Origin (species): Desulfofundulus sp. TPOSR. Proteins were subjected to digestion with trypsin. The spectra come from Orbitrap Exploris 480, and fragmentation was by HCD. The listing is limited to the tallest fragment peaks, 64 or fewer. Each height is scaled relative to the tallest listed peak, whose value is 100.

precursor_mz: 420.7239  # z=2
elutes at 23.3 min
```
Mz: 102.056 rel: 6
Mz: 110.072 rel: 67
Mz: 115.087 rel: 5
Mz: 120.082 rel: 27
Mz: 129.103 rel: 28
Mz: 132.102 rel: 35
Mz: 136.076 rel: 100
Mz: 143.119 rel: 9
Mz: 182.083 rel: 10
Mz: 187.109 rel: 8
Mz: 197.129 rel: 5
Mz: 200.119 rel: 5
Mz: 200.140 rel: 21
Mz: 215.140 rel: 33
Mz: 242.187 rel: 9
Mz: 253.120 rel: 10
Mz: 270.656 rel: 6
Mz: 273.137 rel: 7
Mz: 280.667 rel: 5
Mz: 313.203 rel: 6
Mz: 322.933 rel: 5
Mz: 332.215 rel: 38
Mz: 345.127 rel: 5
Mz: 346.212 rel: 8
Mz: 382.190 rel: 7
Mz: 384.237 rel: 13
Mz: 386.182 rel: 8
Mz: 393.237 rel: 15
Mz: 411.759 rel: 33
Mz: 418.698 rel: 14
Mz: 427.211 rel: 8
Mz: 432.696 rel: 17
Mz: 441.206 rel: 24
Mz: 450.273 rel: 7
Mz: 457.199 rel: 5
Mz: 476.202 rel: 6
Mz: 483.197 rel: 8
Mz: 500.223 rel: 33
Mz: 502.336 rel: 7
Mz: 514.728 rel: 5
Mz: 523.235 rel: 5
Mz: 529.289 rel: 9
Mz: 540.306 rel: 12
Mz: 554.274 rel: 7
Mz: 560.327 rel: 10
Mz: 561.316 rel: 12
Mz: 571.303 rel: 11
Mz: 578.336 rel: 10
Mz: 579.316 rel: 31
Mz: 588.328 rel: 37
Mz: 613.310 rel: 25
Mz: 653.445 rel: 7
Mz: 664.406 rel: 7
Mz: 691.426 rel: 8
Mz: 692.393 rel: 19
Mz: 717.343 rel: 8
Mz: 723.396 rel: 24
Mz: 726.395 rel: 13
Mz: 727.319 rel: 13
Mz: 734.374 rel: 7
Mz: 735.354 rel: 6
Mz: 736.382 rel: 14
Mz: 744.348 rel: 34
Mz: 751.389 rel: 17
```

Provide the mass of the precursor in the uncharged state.
Evaluating 2 × (m/z − 1.00728) gives 839.433 Da.

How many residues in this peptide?
Residue count: 7.

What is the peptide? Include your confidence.
NLRFGYA, fairly confident, 95%

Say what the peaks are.
- 120.08: Imm-F
- 136.08: Imm-Y
- 200.14: a2
- 253.12: y2
- 384.24: b3
- 560.33: a5
- 571.30: b5-NH3
- 588.33: b5
- 613.31: y5
- 723.40: a6
- 726.40: y6
- 734.37: b6-NH3
- 751.39: b6

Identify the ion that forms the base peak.
m/z 136.076 is labelled Imm-Y, which refers to the immonium ion of tyrosine.

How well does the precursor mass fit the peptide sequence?
The calculated m/z is 420.7218, so the error is +5.1 ppm.

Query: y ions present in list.
y2, y5 and y6.

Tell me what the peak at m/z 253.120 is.
At m/z 253.120: y2, corresponding to the last 2 residues (YA), charge 1+.